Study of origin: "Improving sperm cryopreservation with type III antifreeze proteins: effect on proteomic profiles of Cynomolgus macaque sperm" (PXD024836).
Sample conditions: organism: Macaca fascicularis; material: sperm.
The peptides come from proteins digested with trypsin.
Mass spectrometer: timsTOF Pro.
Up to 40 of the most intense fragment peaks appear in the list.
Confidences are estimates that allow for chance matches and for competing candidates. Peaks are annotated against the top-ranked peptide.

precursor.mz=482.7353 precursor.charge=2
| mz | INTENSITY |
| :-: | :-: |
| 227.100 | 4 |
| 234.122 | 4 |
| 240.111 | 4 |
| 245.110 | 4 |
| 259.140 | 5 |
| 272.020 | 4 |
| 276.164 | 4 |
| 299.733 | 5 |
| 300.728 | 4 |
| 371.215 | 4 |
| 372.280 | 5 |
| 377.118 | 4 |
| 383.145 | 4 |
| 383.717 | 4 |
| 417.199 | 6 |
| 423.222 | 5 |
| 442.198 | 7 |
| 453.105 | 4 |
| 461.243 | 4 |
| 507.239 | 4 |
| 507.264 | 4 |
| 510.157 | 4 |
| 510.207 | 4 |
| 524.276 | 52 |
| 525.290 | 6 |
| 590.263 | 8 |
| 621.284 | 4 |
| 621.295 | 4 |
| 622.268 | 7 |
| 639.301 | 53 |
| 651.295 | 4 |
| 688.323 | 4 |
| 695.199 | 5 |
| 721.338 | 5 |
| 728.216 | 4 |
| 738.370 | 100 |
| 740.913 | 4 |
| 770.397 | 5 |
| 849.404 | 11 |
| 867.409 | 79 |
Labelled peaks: 276.164 is y2, 524.276 is y4, 639.301 is y5, 738.370 is y6, 867.409 is y7, 227.100 is b2, 259.140 is y2-NH3, 621.295 is y5-H2O, 721.338 is y6-NH3, 849.404 is y7-H2O
Sequences that fit: {"PEVDTFTR": "99%"}
Modifications: none
Molecular formula: C42H65N11O15
Matched intensity: 69%
Precursor neutral mass: 963.456 Da
Termini: one end was not made by the enzyme
Order taken from the database: T5-F6, T7-R8